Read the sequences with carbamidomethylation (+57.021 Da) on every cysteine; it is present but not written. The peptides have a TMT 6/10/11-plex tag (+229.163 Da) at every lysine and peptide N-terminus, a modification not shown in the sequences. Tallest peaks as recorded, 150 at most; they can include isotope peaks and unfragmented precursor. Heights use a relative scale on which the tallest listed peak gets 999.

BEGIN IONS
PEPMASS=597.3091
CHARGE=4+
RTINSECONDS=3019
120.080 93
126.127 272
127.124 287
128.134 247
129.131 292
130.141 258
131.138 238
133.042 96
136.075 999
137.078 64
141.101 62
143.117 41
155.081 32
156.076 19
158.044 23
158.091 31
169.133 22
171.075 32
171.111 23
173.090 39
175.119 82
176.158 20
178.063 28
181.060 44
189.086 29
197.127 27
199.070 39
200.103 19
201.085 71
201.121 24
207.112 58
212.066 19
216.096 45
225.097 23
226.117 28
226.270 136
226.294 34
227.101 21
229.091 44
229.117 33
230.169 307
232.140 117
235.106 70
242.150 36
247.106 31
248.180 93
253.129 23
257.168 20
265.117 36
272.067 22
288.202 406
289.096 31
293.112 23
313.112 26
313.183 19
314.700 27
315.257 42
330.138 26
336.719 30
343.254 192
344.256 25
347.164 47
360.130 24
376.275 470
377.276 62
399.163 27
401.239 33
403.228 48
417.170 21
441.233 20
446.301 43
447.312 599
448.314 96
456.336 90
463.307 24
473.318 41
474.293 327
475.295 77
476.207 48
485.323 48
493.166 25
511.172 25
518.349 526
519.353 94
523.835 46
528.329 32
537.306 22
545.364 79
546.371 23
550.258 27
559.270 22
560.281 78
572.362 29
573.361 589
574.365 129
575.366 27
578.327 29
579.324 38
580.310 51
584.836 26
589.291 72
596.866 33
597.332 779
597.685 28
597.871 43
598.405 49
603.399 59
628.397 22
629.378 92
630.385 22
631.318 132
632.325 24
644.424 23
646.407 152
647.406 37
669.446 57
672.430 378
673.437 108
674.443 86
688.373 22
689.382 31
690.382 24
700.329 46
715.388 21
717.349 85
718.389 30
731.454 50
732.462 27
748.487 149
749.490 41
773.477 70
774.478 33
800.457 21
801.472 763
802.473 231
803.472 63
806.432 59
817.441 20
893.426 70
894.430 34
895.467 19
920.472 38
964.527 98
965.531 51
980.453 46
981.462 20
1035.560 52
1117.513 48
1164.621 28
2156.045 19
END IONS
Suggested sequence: LMVVEYAESTNNCQAAK, confident
Modifications: only the fixed ones
Elemental formula: C96[13C]8H170N24[15N]2O33S2
Calculated monoisotopic mass: 2385.2074 Da
Explained intensity: 66%
Bonds covered: 13 of 16
Protein's organism: Homo sapiens
Observed mass: 2385.207 Da
Residues the ladder does not order: A7-E8, S9-N11
Assigned peaks: 126.127 is tag reporter | 127.124 is tag reporter | 128.134 is tag reporter | 129.131 is tag reporter | 130.141 is tag reporter | 131.138 is tag reporter | 133.042 is imm. C(cam) | 136.075 is imm. Y | 137.078 is imm. Y isotope | 171.075 is int. ST-H2O | 173.090 is int. AE-CO | 189.086 is int. ST | 200.103 is int. QA | 201.085 is int. AE | 201.121 is int. VE-CO | 207.112 is int. YA-CO | 216.096 is int. TN | 229.091 is int. NN | 229.117 is int. VE | 230.169 is tag ion | 235.106 is int. YA | 265.117 is int. EY-CO | 289.096 is int. CQ | 293.112 is int. EY | 315.257 is a1 | 330.138 is int. TNN | 343.254 is b1 | 344.256 is b1 isotope | 360.130 is int. CQA | 376.275 is y1 | 377.276 is y1 isotope | 417.170 is int. STNN | 446.301 is a2 | 447.312 is y2 | 448.314 is y2 isotope | 474.293 is b2 | 475.295 is b2 isotope | 518.349 is y3 | 519.353 is y3 isotope | 545.364 is a3 | 546.371 is a3 isotope | 573.361 is b3 | 574.365 is b3 isotope | 575.366 is b3 2nd isotope | 628.397 is y4-H2O | 629.378 is y4-NH3 | 630.385 is y4-NH3 isotope | 646.407 is y4 | 647.406 is y4 isotope | 672.430 is b4 | 673.437 is b4 isotope | 674.443 is b4 2nd isotope | 773.477 is a5 | 774.478 is a5 isotope | 801.472 is b5 | 802.473 is b5 isotope | 803.472 is b5 2nd isotope | 806.432 is y5 | 920.472 is y6 | 964.527 is b6 | 965.531 is b6 isotope | 1164.621 is b8

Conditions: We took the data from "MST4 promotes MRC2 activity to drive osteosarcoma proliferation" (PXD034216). This one is from Homo sapiens. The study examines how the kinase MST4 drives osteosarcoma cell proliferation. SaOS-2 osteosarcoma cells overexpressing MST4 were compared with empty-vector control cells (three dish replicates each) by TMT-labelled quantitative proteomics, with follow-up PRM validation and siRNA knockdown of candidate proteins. Sample conditions: strain: SaOS-2; material: osteosarcoma cells; tmt mix: MST4 overexpression and empty vector control, three replicates each. Peptides were generated by digestion with trypsin. Spectra from Orbitrap Fusion, fragmentation method HCD.